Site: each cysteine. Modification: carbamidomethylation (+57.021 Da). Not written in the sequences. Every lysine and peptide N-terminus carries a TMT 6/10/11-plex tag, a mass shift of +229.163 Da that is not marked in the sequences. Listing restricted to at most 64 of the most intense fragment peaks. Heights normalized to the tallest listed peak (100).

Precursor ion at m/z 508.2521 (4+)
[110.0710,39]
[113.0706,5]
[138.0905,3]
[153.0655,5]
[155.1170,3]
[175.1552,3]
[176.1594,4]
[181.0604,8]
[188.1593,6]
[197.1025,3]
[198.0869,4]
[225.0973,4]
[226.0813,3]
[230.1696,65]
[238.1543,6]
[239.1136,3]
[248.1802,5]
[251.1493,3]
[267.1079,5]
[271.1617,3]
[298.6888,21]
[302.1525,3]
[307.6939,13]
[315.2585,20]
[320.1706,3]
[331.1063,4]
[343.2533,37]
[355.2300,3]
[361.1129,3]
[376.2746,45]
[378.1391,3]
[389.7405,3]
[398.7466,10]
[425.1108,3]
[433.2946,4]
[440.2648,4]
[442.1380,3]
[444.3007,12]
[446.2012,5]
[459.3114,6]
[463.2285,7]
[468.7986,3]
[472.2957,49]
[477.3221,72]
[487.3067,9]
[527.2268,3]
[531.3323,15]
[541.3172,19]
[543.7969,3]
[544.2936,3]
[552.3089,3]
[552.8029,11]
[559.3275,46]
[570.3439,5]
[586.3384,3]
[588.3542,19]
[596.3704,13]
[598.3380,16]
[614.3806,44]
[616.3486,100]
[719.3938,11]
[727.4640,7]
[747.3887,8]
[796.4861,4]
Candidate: LESGMQNM[Oxidation]S[Phospho]IHTK [near certain]
Modifications: oxidation on M8 and phosphorylation on S9; Chemical formula: C76[13C]8H143N20[15N]2O29PS2; Calculated monoisotopic mass: 2028.9779 Da; Precursor error: +0.7 ppm; Matched intensity: 82%; Cleavages seen: 9 of 12; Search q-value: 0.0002; Protein match: Keratin, type II cytoskeletal 8 (KRT8, P05787); Position in protein: 402-414; Precursor neutral mass: 2028.979 Da; Residues whose order the peaks leave open: Q6-S9
Ions assigned:
[110.0710,39] (immonium H)
[113.0706,5] (unassigned)
[138.0905,3] (unassigned)
[153.0655,5] (unassigned)
[155.1170,3] (unassigned)
[175.1552,3] (unassigned)
[176.1594,4] (unassigned)
[181.0604,8] (unassigned)
[188.1593,6] (unassigned)
[197.1025,3] (unassigned)
[198.0869,4] (unassigned)
[225.0973,4] (unassigned)
[226.0813,3] (unassigned)
[230.1696,65] (cleaved tag)
[238.1543,6] (unassigned)
[239.1136,3] (int(HT))
[248.1802,5] (unassigned)
[251.1493,3] (int(IH))
[267.1079,5] (unassigned)
[271.1617,3] (unassigned)
[298.6888,21] (y3-H2O^2+)
[302.1525,3] (unassigned)
[307.6939,13] (y3^2+)
[315.2585,20] (a1)
[320.1706,3] (unassigned)
[331.1063,4] (unassigned)
[343.2533,37] (b1)
[355.2300,3] (y4-H2O^2+)
[361.1129,3] (unassigned)
[376.2746,45] (y1)
[378.1391,3] (unassigned)
[389.7405,3] (unassigned)
[398.7466,10] (y5-H3PO4^2+)
[425.1108,3] (unassigned)
[433.2946,4] (unassigned)
[440.2648,4] (unassigned)
[442.1380,3] (unassigned)
[444.3007,12] (a2)
[446.2012,5] (unassigned)
[459.3114,6] (y2-H2O)
[463.2285,7] (unassigned)
[468.7986,3] (unassigned)
[472.2957,49] (b2)
[477.3221,72] (y2)
[487.3067,9] (unassigned)
[527.2268,3] (unassigned)
[531.3323,15] (a3)
[541.3172,19] (b3-H2O)
[543.7969,3] (unassigned)
[544.2936,3] (unassigned)
[552.3089,3] (unassigned)
[552.8029,11] (unassigned)
[559.3275,46] (b3)
[570.3439,5] (unassigned)
[586.3384,3] (unassigned)
[588.3542,19] (a4)
[596.3704,13] (y3-H2O)
[598.3380,16] (b4-H2O)
[614.3806,44] (y3)
[616.3486,100] (b4)
[719.3938,11] (a5)
[727.4640,7] (y4)
[747.3887,8] (b5)
[796.4861,4] (y5-H3PO4)

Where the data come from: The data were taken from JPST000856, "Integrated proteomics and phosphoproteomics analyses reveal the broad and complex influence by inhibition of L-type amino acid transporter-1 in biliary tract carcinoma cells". Organism of origin: Homo sapiens. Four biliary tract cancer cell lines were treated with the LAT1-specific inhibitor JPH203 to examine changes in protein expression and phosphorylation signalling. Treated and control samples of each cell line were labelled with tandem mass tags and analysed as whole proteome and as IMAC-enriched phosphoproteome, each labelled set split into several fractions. Sample details: strain: KKU-100; material: biliary tract cancer cells; extract: IMAC phosphopeptide enrichment. The protease used was trypsin. Note that the instrument was Q Exactive.